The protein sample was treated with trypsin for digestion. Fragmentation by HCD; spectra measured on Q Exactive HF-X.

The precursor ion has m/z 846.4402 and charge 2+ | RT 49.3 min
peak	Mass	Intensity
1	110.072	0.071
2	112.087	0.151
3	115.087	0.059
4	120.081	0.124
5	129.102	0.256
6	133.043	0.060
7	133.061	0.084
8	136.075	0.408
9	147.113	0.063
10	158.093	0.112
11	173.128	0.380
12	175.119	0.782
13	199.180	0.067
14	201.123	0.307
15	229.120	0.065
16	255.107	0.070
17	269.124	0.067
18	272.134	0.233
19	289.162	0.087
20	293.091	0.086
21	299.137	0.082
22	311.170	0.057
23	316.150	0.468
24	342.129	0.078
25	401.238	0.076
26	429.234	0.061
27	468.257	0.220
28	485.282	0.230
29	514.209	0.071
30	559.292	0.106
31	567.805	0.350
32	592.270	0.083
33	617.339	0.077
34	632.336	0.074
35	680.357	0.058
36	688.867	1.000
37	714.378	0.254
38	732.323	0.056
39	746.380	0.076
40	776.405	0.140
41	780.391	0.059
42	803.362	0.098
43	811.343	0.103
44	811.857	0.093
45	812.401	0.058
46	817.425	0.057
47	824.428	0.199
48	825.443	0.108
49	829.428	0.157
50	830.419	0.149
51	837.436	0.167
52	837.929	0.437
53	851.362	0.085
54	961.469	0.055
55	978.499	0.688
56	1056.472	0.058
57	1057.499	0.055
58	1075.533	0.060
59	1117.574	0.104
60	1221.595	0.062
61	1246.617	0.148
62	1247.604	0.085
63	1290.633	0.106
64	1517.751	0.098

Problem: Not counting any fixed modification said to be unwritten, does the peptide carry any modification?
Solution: The answer is no.

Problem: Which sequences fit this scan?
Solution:
1. SLDIERPTYTNLNR 99%

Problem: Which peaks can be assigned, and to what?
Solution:
  112.087 immonium R-17
  136.075 immonium Y
  158.093 y_1-17
  173.128 a_2
  175.119 y_1
  201.123 b_2
  229.120 internal LD
  272.134 y_2-17
  289.162 y_2
  316.150 b_3
  401.238 a_4
  429.234 b_4
  559.292 y_9-17^2+
  567.805 y_9^2+
  617.339 y_5
  680.357 y_11-17^2+
  688.867 y_11^2+
  714.378 b_6
  746.380 y_12^2+
  780.391 y_6
  837.436 p-18^2+
  837.929 p-17^2+
  961.469 y_8-17
  978.499 y_8
  1075.533 b_9
  1117.574 y_9-17
  1246.617 y_10-17
  1290.633 b_11
  1517.751 b_13

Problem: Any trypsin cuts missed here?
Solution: The peptide contains none.

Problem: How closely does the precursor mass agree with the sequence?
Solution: Theoretical m/z 846.4392; mass error +1.2 ppm.